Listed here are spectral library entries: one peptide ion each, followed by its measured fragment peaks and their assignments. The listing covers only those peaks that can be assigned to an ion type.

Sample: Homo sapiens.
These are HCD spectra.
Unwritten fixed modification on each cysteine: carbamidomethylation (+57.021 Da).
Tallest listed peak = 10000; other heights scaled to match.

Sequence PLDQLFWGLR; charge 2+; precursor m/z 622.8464
120.082: 4306 immonium F
159.093: 5566 immonium W
175.120: 1914 y(1)
183.150: 10000 a(2)
211.145: 3558 b(2)
244.094: 987 int(DQ)
326.173: 3591 b(3)
345.226: 2021 y(3)
357.179: 953 int(LDQ)
454.232: 1469 b(4)
514.282: 718 y(4)-NH3
531.308: 3150 y(4)
567.320: 672 b(5)
678.377: 6464 y(5)
791.462: 3773 y(6)
902.499: 2116 y(7)-NH3
919.522: 4771 y(7)
1034.548: 9625 y(8)
1147.637: 2288 y(9)
How sure: 0.99

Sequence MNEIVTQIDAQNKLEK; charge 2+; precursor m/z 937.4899
129.103: 1002 y(1)-H2O
130.086: 622 y(1)-NH3
147.113: 886 y(1)
226.083: 1311 int(NE-H2O)
229.065: 1606 b(2)-NH3
230.114: 636 int(TQ)
244.093: 2484 int(NE)
246.091: 5264 b(2)
258.146: 787 y(2)-H2O
276.157: 616 y(2)
311.171: 492 int(VTQ-H2O)
329.182: 543 int(VTQ)
339.168: 1059 int(NEI-H2O)
357.126: 348 b(3)-H2O
357.177: 3074 int(NEI)
358.107: 1537 b(3)-NH3
375.134: 10000 b(3)
389.239: 1371 y(3)
456.246: 597 int(NEIV)
460.222: 1116 a(4)
471.190: 1290 b(4)-NH3
488.218: 3069 b(4)
517.334: 842 y(4)
559.291: 640 a(5)
570.265: 519 b(5)-NH3
587.288: 1249 b(5)
614.356: 385 y(5)-NH3
631.381: 1278 y(5)
742.414: 428 y(6)-NH3
750.434: 365 y(13) 2+
759.434: 431 y(6)
816.392: 374 b(7)
830.474: 3181 y(7)
928.481: 450 precursor-H2O 2+
929.478: 686 b(8)
945.503: 4028 y(8)
1058.583: 3303 y(9)
1169.625: 1009 y(10)-NH3
1186.641: 905 y(10)
1269.686: 411 y(11)-H2O
1270.682: 453 y(11)-NH3
1287.692: 4800 y(11)
1386.761: 2399 y(12)
1499.857: 571 y(13)
How sure: 0.99

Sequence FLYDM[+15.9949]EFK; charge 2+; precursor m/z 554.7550
120.081: 10000 immonium F
129.102: 2169 y(1)-H2O
130.086: 554 y(1)-NH3
136.076: 1125 immonium Y
147.113: 953 y(1)
233.164: 8232 a(2)
261.159: 1681 b(2)
276.171: 281 y(2)-H2O
277.085: 356 int(M[+15.9949]E)
294.181: 2129 y(2)
392.110: 142 int(DM[+15.9949]E)
405.214: 375 y(3)-H2O
423.223: 418 y(3)
424.154: 132 int(M[+15.9949]EF)
426.132: 381 int(YDM[+15.9949])
506.261: 1200 y(4)-CH4SO
570.259: 1282 y(4)
621.287: 1053 y(5)-CH4SO
685.287: 1581 y(5)
784.349: 5972 y(6)-CH4SO
830.342: 129 y(6)-H2O
848.346: 6816 y(6)
897.432: 1049 y(7)-CH4SO
961.429: 923 y(7)
How sure: 0.99

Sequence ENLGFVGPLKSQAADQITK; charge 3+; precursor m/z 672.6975
120.080: 2705 immonium F
127.086: 1571 int(GP-CO)
129.102: 7515 y(1)-H2O
130.086: 1439 y(1)-NH3
147.113: 3638 y(1)
155.082: 3245 int(GP)
183.149: 1895 int(PL-CO)
211.144: 1366 int(PL)
216.097: 2339 a(2)
226.082: 8276 b(2)-H2O
230.149: 1322 y(2)-H2O
244.092: 9355 b(2)
248.160: 7222 y(2)
254.149: 1660 int(VGP)
268.165: 1803 int(GPL)
304.164: 1333 int(GFV)
318.180: 1349 int(LGF)
339.166: 4277 b(3)-H2O
339.238: 2593 int(PLK)
361.244: 2369 y(3)
396.187: 10000 b(4)-H2O
396.259: 1661 int(GPLK)
397.170: 1478 b(4)-NH3
472.278: 1262 y(4)-NH3
489.303: 2539 y(4)
543.259: 1266 b(5)-H2O
545.296: 2151 y(10) 2+
604.327: 1643 y(5)
650.367: 2864 y(12) 2+
675.365: 1781 y(6)
678.876: 9326 y(13) 2+
728.410: 4863 y(14) 2+
746.404: 4177 y(7)
801.946: 2023 y(15) 2+
830.456: 3796 y(16) 2+
How sure: 0.99

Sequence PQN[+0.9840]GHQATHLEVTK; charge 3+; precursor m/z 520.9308
110.071: 3431 immonium H
129.102: 10000 y(1)-H2O
130.086: 4123 y(1)-NH3
147.113: 5384 y(1)
226.118: 4479 b(2)
248.160: 5232 y(2)
332.143: 3507 b(6) 2+
347.227: 1786 y(3)
367.661: 2145 b(7) 2+
476.267: 2398 y(4)
486.717: 4028 b(9) 2+
514.933: 3972 precursor-H2O 3+
535.226: 4810 b(5)
543.258: 2051 b(10) 2+
582.309: 2476 y(10) 2+
589.354: 3507 y(5)
607.781: 4220 b(11) 2+
608.283: 4566 b(11) 2+ isotope
610.826: 2763 y(11) 2+
657.306: 1928 b(12) 2+
668.336: 7066 y(12) 2+
723.357: 3121 y(13)-H2O 2+
723.858: 6801 y(13)-NH3 2+
726.418: 3206 y(6)
827.460: 2576 y(7)
898.496: 3927 y(8)
How sure: 0.99